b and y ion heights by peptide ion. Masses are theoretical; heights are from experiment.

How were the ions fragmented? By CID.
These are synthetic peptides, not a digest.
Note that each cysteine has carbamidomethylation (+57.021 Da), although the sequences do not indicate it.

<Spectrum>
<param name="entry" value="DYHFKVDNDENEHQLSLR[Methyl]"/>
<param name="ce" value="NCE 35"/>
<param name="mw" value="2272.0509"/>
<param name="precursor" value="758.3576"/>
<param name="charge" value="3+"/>
<mz_array>302.219 384.230 389.251 416.156 448.751 453.211 502.335 505.773 510.233 563.225 567.746 570.294 627.807 630.393 632.267 684.829 689.289 691.320 742.342 753.810 767.452 790.388 791.876 822.340 855.924 886.369 896.495 905.415 929.458 942.911 986.427 997.988 1010.538 1019.458 1042.969 1134.485 1139.580 1254.607 1263.528 1368.650 1377.571 1506.613</mz_array>
<intensity_array>3 16 10 34 6 2 29 10 2 18 3 24 6 37 6 41 9 11 40 2 21 5 53 16 88 13 7 11 100 11 6 5 8 5 5 16 5 2 6 1 1 5</intensity_array>
<annotation>"y2" "y6(2+)" "y3" "b3" "y7(2+)" "b7(2+)" "y4" "y8(2+)" "b8(2+)" "b4" "b9(2+)" "y9(2+)" "y10(2+)" "y5" "b10(2+)" "y11(2+)" "b11(2+)" "b5" "y12(2+)" "b12(2+)" "y6" "b6" "y13(2+)" "b13(2+)" "y14(2+)" "b14(2+)" "y7" "b7" "y15(2+)" "b15(2+)" "b16(2+)" "y16(2+)" "y8" "b8" "b17(2+)" "b9" "y9" "y10" "b10" "y11" "b11" "b12"</annotation>
</Spectrum>

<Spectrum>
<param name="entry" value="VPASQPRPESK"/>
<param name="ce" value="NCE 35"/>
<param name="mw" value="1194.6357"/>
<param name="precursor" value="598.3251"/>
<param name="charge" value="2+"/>
<mz_array>197.128 234.145 268.166 355.198 460.240 464.746 481.756 483.256 500.265 525.272 548.791 580.309 713.394 736.410 841.453 928.485 962.505 999.522 1049.537 1096.575</mz_array>
<intensity_array>4 8 5 2 8 10 4 13 12 5 100 28 44 7 8 9 19 12 3 2</intensity_array>
<annotation>"b2" "y2" "b3" "b4" "y4" "y8(2+)" "b9(2+)" "b5" "y9(2+)" "b10(2+)" "y10(2+)" "b6" "y6" "b7" "y7" "y8" "b9" "y9" "b10" "y10"</annotation>
</Spectrum>

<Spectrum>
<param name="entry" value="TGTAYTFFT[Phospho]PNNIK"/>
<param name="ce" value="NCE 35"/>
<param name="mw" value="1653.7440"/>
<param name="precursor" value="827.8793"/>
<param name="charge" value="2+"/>
<mz_array>260.124 331.161 374.240 457.213 488.283 494.225 530.747 581.271 585.336 595.272 662.802 742.341 748.845 766.349 777.355 889.409 913.418 1060.486 1070.423 1161.534 1167.476 1281.519 1324.597 1395.562 1508.646</mz_array>
<intensity_array>5 19 6 3 10 13 4 4 100 9 10 14 20 56 6 14 58 60 3 83 3 4 29 19 11</intensity_array>
<annotation>"b3" "b4" "y3" "y7(2+)" "y4" "b5" "y8(2+)" "y9(2+)" "y5" "b6" "y10(2+)" "b7" "y12(2+)" "y6" "y13(2+)" "b8" "y7" "y8" "b9" "y9" "b10" "b11" "y10" "b12" "b13"</annotation>
</Spectrum>

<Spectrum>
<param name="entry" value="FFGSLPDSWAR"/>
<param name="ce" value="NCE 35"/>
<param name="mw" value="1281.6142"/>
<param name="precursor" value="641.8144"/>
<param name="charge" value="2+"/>
<mz_array>295.144 352.166 422.719 432.235 439.198 494.746 519.267 552.282 568.280 634.294 731.347 764.361 844.431 931.463 988.485</mz_array>
<intensity_array>9 3 1 2 5 2 4 21 5 2 100 2 12 5 35</intensity_array>
<annotation>"b2" "b3" "y7(2+)" "y3" "b4" "y9(2+)" "y4" "b5" "y10(2+)" "y5" "y6" "b7" "y7" "y8" "y9"</annotation>
</Spectrum>

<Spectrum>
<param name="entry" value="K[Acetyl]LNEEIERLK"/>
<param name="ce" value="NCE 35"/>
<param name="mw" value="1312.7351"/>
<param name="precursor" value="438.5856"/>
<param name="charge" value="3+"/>
<mz_array>130.602 142.602 147.113 208.653 260.197 264.145 273.174 284.197 329.716 385.208 394.237 398.240 416.298 449.729 458.759 515.780 527.282 527.780 545.341 572.322 584.322 656.325 658.425 769.409 787.467</mz_array>
<intensity_array>2 3 2 3 2 1 2 12 28 8 10 7 6 5 5 100 28 11 31 60 2 19 14 2 3</intensity_array>
<annotation>"y2(2+)" "b2(2+)" "y1" "y3(2+)" "y2" "b4(2+)" "y4(2+)" "b2" "y5(2+)" "b6(2+)" "y6(2+)" "b3" "y3" "b7(2+)" "y7(2+)" "y8(2+)" "b4" "b8(2+)" "y4" "y9(2+)" "b9(2+)" "b5" "y5" "b6" "y6"</annotation>
</Spectrum>

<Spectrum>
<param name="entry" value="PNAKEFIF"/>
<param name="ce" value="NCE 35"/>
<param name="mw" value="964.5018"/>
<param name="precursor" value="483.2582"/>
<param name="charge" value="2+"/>
<mz_array>166.086 212.103 279.170 283.140 344.177 400.719 411.235 426.239 434.732 540.278 683.376 687.346 754.413 800.430 868.456</mz_array>
<intensity_array>48 20 17 10 3 100 7 5 2 10 10 27 40 80 18</intensity_array>
<annotation>"y1" "b2" "y2" "b3" "b6(2+)" "b7(2+)" "b4" "y3" "y7(2+)" "b5" "y5" "b6" "y6" "b7" "y7"</annotation>
</Spectrum>

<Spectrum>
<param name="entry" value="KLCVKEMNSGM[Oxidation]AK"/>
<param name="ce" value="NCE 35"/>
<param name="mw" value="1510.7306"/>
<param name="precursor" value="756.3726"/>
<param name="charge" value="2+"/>
<mz_array>365.185 402.217 422.207 445.235 501.285 502.257 506.234 509.239 545.773 555.768 623.282 629.380 635.783 647.801 683.320 692.325 883.365 889.463 1003.506 1011.460 1090.538 1110.528 1147.560 1270.559 1294.595 1365.632 1383.643</mz_array>
<intensity_array>3 4 3 7 23 5 3 8 4 4 17 20 40 5 10 100 34 11 10 38 6 15 2 15 8 2 9</intensity_array>
<annotation>"y3" "b3" "y4" "b7(2+)" "b4" "b8(2+)" "y9(2+)" "y5" "b9(2+)" "y10(2+)" "y6" "b5" "y11(2+)" "b11(2+)" "b12(2+)" "y12(2+)" "y8" "b7" "b8" "y9" "b9" "y10" "b10" "y11" "b11" "b12" "y12"</annotation>
</Spectrum>

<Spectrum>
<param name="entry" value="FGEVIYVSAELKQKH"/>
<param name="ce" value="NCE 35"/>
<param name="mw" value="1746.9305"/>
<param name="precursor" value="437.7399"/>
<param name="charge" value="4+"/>
<mz_array>156.077 205.097 314.179 327.208 334.140 347.201 391.730 401.556 412.230 427.248 470.764 515.287 520.298 531.628 534.295 540.325 546.292 601.830 658.372 709.356 808.424</mz_array>
<intensity_array>7 3 7 4 5 20 2 80 2 9 78 3 100 2 5 2 40 65 2 27 2</intensity_array>
<annotation>"y1" "b2" "y8(3+)" "y5(2+)" "b3" "y9(3+)" "y6(2+)" "y10(3+)" "y3" "y7(2+)" "y8(2+)" "y13(3+)" "y9(2+)" "b14(3+)" "y14(3+)" "y4" "b5" "y10(2+)" "y11(2+)" "b6" "b7"</annotation>
</Spectrum>

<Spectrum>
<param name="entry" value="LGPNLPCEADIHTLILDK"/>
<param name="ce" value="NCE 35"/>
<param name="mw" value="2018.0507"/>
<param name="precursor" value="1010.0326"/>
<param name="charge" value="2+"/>
<mz_array>375.224 382.208 488.308 495.293 569.827 592.345 601.392 702.440 709.840 714.364 752.376 762.890 766.382 819.432 822.924 839.499 876.453 879.466 881.419 924.980 936.980 952.456 953.491 1067.483 1138.647 1180.567 1267.689 1317.626 1418.673 1427.720 1524.773 1531.757 1637.857 1644.841 1757.925</mz_array>
<intensity_array>6 4 6 15 1 2 4 7 1 1 2 9 4 9 6 13 3 5 6 64 16 19 23 20 9 5 3 8 4 4 100 7 3 7 2</intensity_array>
<annotation>"y3" "b4" "y4" "b5" "y10(2+)" "b6" "y5" "y6" "b13(2+)" "y12(2+)" "b7" "y13(2+)" "b14(2+)" "y14(2+)" "b15(2+)" "y7" "y15(2+)" "b16(2+)" "b8" "y16(2+)" "b17(2+)" "b9" "y17(2+)" "b10" "y10" "b11" "y11" "b12" "b13" "y12" "y13" "b14" "y14" "b15" "b16"</annotation>
</Spectrum>

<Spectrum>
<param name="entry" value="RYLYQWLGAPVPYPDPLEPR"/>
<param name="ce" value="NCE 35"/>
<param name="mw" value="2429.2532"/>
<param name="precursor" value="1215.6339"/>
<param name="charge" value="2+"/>
<mz_array>611.351 1023.541 1080.562 1083.547 1151.600 1279.668 1347.721 1407.727 1607.837 1819.917</mz_array>
<intensity_array>65 1 2 2 3 2 3 1 2 100</intensity_array>
<annotation>"y5" "b7" "b8" "y9" "b9" "y11" "b11" "y13" "b13" "b15"</annotation>
</Spectrum>

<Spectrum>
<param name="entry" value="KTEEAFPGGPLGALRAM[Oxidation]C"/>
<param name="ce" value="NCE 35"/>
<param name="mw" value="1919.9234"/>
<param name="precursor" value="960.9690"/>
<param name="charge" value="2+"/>
<mz_array>488.235 553.222 559.272 608.302 666.306 706.341 737.343 762.912 781.876 794.365 798.431 803.393 860.415 871.948 896.921 907.449 917.436 1004.502 1061.523 1118.545 1127.573 1184.595 1215.597 1255.632 1362.666 1368.716 1433.703 1562.745</mz_array>
<intensity_array>3 3 4 4 3 30 3 3 3 7 4 3 3 9 4 3 7 6 6 6 4 1 100 3 13 3 6 3</intensity_array>
<annotation>"b4" "y4" "b5" "y12(2+)" "y5" "b6" "y6" "b15(2+)" "y15(2+)" "y7" "b16(2+)" "b7" "b8" "b17(2+)" "y17(2+)" "y8" "b9" "y9" "y10" "y11" "b11" "b12" "y12" "b13" "y13" "b14" "y14" "y15"</annotation>
</Spectrum>

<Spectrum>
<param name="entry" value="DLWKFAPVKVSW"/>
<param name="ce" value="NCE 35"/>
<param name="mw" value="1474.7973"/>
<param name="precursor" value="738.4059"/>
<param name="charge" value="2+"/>
<mz_array>229.118 292.129 358.211 391.198 415.198 429.729 479.263 519.293 531.311 543.293 592.845 618.361 624.350 636.361 680.892 690.361 715.414 761.398 786.451 858.451 933.519 957.519 1061.614 1085.614 1184.683 1247.693 1271.715</mz_array>
<intensity_array>3 20 1 5 27 2 11 18 18 23 60 6 36 49 24 35 100 66 54 7 77 44 24 28 31 3 7</intensity_array>
<annotation>"b2" "y2" "y6(2+)" "y3" "b3" "b7(2+)" "b8(2+)" "y4" "y9(2+)" "b4" "b10(2+)" "y5" "y10(2+)" "b11(2+)" "y11(2+)" "b5" "y6" "b6" "y7" "b7" "y8" "b8" "y9" "b9" "b10" "y10" "b11"</annotation>
</Spectrum>

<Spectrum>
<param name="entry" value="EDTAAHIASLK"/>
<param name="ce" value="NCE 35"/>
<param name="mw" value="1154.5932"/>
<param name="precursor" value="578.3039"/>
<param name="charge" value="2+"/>
<mz_array>245.077 260.197 334.708 346.124 347.229 370.227 405.745 418.266 456.269 488.199 513.783 531.350 625.258 668.409 738.342 739.446 809.379 810.483 896.411 911.531 1009.495</mz_array>
<intensity_array>3 6 9 3 18 9 9 32 100 6 21 29 12 71 12 62 15 32 6 15 9</intensity_array>
<annotation>"b2" "y2" "y6(2+)" "b3" "y3" "y7(2+)" "y8(2+)" "y4" "y9(2+)" "b5" "y10(2+)" "y5" "b6" "y6" "b7" "y7" "b8" "y8" "b9" "y9" "b10"</annotation>
</Spectrum>